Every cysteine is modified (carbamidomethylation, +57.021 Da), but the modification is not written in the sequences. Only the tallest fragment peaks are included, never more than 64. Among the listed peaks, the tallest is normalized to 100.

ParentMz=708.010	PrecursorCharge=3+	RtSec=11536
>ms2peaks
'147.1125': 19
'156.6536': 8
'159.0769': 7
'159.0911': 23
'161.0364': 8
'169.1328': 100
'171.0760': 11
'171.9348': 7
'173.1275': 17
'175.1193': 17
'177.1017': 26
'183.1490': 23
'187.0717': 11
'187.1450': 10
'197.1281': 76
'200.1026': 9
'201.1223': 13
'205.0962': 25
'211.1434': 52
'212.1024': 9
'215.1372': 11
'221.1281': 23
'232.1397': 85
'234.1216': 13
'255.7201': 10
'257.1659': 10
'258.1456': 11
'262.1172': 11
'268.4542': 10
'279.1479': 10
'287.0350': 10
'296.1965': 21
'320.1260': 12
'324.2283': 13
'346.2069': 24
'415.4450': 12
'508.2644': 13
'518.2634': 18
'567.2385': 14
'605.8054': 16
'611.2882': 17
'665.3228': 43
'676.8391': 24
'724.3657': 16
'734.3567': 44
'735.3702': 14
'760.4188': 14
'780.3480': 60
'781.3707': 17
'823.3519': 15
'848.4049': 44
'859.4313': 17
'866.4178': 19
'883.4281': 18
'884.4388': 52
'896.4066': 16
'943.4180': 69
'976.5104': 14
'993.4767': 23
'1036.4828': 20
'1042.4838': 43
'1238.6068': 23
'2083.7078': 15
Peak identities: {"y1 +K": 147.11, "y3 +AQ": 346.21, "y5 +GD": 518.26, "y6 +F": 665.32, "y7 +D": 780.35, "y8 +Y": 943.42, "y9 +V": 1042.48, "y11 +PV": 1238.61, "b8": 883.43, "y2-NH3": 258.15, "y11-NH3 2+": 611.29, "b8-NH3": 866.42, "int PVV": 296.20, "int DFG": 320.13, "imm W": 159.09, "b8 isotope": 884.44}
Sequence: WTDNGPVIPVVYDFGDAQK with an M+1 precursor [65%]; else WTDN(deam)GPVIPVVYDFGDAQK [20%]
Deamidation and a 13C precursor both add about 1 Da.
Protein's organism: Homo sapiens; Precursor neutral mass: 2121.008 Da (M+1 peak)

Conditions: The sample analysed here came from Homo sapiens. Recorded for this sample: material: colon mucosa biopsy (sigmoid); clinical group: ulcerative colitis (non-inflamed tissue); method: nanoLC C18, Q Exactive Plus, positive DDA, label-free. The fragmentation method was HCD.